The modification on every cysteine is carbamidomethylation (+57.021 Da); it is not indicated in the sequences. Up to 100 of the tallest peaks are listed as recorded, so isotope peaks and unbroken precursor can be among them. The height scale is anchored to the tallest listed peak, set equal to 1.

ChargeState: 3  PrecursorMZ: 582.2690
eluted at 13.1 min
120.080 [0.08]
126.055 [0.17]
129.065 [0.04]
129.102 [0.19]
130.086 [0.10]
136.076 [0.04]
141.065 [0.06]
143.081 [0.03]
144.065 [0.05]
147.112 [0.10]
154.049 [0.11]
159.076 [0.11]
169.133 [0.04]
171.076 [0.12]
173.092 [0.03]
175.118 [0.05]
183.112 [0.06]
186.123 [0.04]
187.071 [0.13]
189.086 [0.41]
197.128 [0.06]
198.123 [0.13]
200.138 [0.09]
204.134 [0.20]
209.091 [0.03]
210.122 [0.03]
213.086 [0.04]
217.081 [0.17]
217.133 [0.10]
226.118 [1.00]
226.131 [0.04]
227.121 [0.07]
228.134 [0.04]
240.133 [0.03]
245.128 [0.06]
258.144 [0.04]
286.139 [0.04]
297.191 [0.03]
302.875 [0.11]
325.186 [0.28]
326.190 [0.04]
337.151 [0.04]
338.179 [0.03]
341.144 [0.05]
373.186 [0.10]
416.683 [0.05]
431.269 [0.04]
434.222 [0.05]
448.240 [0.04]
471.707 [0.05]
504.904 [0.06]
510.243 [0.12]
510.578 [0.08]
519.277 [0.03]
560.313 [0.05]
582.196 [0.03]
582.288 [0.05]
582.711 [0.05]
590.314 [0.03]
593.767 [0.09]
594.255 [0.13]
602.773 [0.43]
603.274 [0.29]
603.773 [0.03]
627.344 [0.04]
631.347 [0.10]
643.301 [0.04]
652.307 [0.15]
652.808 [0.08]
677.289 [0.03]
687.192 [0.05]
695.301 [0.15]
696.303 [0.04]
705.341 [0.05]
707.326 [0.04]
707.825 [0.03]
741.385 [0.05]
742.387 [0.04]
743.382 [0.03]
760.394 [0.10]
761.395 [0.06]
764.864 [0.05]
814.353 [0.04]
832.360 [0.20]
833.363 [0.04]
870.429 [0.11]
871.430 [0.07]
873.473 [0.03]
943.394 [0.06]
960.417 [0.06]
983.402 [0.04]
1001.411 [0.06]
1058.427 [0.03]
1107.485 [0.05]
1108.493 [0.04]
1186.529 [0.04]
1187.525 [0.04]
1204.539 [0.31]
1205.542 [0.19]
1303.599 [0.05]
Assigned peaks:
y1 +K 147.11
y2 +G 204.13
y4 +TE 434.22
y5 +C 594.26
y6 +T 695.30
y7 +H 832.36
y7^2+ 416.68
y8 +Q 960.42
y9 +F 1107.49
y10 +P 1204.54
y10^2+ 602.77
y11 +V 1303.60
y11^2+ 652.31
y13^2+ +PQ 764.86
y13^3+ 510.24
b2 +SE 217.08
y1-H2O 129.10
y1-NH3 130.09
y2-H2O 186.12
y6-H2O 677.29
y7-H2O 814.35
y8-NH3 943.39
y8-H2O^2+ 471.71
y10-H2O 1186.53
y10-H2O^2+ 593.77
y11-H2O^2+ 643.30
y12-H2O^2+ 707.33
a2 189.09
a3 286.14
internal PQV 325.19
internal PFQ 373.19
imm(F) 120.08
internal PQV isotope 326.19
y13^3+ isotope 510.58
y10^2+ isotope 603.27
y10^2+ 2nd isotope 603.77
y11^2+ isotope 652.81
y6 isotope 696.30
y12-H2O^2+ isotope 707.83
y7 isotope 833.36
y9 isotope 1108.49
y10-H2O isotope 1187.53
y10 isotope 1205.54
Peptide: SEPQVPFQHTCTEGK, probability 99%
PTMs: only the fixed ones | Monoisotopic mass: 1743.7886 Da | Mass error: -2.0 ppm | Matched intensity: 53%

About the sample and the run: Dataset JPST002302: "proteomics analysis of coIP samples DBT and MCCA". Sample organism: Mus musculus. Conditions of this sample: genotype: wild type; treatment: IgG control pull-down. The protein sample was treated with trypsin for digestion. Tandem mass spectra were obtained on Q Exactive by means of HCD fragmentation.